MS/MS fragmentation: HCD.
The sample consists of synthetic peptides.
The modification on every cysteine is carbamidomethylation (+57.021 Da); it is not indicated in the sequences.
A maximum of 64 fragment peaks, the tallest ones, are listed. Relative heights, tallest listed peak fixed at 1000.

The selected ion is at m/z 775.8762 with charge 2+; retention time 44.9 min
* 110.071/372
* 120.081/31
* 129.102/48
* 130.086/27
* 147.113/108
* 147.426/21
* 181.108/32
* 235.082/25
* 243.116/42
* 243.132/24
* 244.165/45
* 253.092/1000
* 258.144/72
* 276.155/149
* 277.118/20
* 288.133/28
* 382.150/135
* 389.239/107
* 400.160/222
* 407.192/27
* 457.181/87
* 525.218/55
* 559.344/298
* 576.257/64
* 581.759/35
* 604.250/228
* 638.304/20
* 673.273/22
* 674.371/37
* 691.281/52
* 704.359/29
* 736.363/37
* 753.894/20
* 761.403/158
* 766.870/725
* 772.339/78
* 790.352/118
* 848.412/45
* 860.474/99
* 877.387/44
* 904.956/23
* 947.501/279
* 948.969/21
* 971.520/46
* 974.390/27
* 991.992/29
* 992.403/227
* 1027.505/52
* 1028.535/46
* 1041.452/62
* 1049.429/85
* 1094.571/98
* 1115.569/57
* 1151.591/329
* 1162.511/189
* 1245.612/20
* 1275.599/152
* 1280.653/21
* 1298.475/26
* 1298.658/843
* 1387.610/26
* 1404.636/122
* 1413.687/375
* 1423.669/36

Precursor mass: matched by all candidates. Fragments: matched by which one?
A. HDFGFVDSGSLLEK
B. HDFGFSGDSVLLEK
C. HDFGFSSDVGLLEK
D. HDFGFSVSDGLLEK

It is D, HDFGFSVSDGLLEK.

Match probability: 99%
Fragment ions: 253.092 b2, 1298.658 y12, 766.870 parent-H2O++, 1413.687 y13, 110.071 imm(H), 1151.591 y11, 559.344 y5, 947.501 y9, 604.250 b5, 992.403 b9, 400.160 b3, 1162.511 b11, 761.403 y7, 1275.599 b12, 276.155 y2, 382.150 b3-H2O, 1404.636 b13, 790.352 b7, 147.113 y1, 389.239 y3, 860.474 y8, 1094.571 y10, 457.181 b4, 1049.429 b10, 772.339 b7-H2O, 258.144 y2-H2O, 576.257 a5, 525.218 b10++, 691.281 b6, 129.102 y1-H2O, 877.387 b8, 674.371 y6, 581.759 b11++, 120.081 imm(F), 974.390 b9-H2O, 130.086 y1-NH3, 235.082 b2-H2O, 243.132 int LE, 673.273 b6-H2O, 1280.653 y12-H2O, 638.304 b12++